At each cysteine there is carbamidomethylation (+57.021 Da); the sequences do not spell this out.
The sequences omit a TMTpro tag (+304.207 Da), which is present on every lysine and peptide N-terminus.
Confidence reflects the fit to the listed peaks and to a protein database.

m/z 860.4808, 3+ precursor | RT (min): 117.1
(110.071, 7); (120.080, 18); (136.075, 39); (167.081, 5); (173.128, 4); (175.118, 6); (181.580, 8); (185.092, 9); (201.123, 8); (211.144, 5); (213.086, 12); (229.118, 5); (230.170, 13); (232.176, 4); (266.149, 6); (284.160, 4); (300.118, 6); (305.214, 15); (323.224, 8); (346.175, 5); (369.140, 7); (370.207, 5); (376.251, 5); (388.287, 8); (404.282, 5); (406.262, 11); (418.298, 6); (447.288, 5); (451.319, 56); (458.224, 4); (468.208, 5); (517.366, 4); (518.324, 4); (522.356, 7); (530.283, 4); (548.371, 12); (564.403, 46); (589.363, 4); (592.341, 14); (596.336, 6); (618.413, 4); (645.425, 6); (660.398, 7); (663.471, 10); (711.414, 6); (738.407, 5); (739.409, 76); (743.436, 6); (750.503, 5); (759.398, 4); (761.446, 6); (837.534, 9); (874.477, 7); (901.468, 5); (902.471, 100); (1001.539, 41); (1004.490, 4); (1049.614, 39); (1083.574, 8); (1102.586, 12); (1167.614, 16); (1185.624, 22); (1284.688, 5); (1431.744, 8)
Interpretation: TWFYVTTVEVPDSSVLK
Match probability: 0.99
PTMs: only the fixed ones | Chemical formula: C109[13C]14H189N21[15N]4O34 | Calculated mass: 2578.4180 Da | Error: +1.0 ppm | Share of listed intensity explained: 72% | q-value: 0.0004 | Protein's organism: Mus musculus | Precursor neutral mass: 2578.421 Da
Fragment assignments: imm F at 120.080; imm Y at 136.075; internal VT-CO at 173.128; internal PD-CO at 185.092; internal VT at 201.123; internal PD at 213.086; internal VE at 229.118; internal PDS at 300.118; whole tag at 305.214; b1 at 406.262; y1 at 451.319; y2 at 564.403; b2 at 592.341; y3 at 663.471; a3 at 711.414; b3 at 739.409; y4 at 750.503; y5 at 837.534; a4 at 874.477; b4 at 902.471; b5 at 1001.539; y7 at 1049.614; b6 at 1102.586; b7-H2O at 1185.624; b8-H2O at 1284.688; b9 at 1431.744

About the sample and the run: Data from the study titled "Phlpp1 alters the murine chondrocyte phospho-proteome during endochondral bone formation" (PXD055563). The sample was prepared from Mus musculus. Conditions of this sample: material: chondrocytes; extract: total protein (unenriched); fraction: 03. The proteins underwent trypsin digestion. Acquired on Orbitrap Fusion Lumos.